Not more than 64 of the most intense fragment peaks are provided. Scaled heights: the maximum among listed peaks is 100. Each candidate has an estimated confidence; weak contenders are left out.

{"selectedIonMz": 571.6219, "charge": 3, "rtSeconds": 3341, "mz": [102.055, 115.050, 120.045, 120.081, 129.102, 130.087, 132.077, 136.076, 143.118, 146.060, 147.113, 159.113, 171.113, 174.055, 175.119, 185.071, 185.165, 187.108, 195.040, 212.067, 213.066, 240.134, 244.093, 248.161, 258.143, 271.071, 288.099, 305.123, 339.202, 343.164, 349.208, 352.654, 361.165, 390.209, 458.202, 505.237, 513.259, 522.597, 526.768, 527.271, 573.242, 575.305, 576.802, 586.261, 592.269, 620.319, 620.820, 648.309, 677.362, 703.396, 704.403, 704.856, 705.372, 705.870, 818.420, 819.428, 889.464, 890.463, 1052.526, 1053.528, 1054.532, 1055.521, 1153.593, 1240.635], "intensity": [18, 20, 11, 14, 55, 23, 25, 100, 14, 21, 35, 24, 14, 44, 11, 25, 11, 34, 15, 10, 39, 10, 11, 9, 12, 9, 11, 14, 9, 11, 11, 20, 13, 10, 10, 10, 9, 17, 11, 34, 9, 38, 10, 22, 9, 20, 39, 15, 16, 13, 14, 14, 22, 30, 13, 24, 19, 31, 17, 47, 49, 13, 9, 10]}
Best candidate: NW(kyn)GLSVYADKPETTK
ID confidence: 90%
Formula: C76H117N19O26 | Theoretical neutral mass: 1711.8417 Da | Precursor mass error: +1.3 ppm | Share of listed intensity explained: 32% | Bond coverage: 9 of 14 | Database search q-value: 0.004 | Source protein: Alpha-1-acid glycoprotein 1 (ORM1, P02763) | Neutral mass: 1711.844 Da | Stretches of unproven order: N1-W2, G3-V6, P11-E12
Peak identities:
imm. Y: 136.076
y1-H2O: 129.102
y5: 575.305
y1: 147.113
y1-NH3: 130.087
y8: 889.464
imm. E: 102.055
y9: 1052.526
b2: 305.123
y6: 703.396
y7: 818.420
GLS internal: 258.143
y9^2: 526.768
b2-NH3: 288.099
y3: 349.208
b4-NH3: 458.202
GLS-H2O internal: 240.134
y2: 248.161

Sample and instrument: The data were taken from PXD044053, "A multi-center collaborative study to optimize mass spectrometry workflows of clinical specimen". The sample was obtained from Homo sapiens. The enzyme used for digestion was trypsin. Fragmentation: HCD.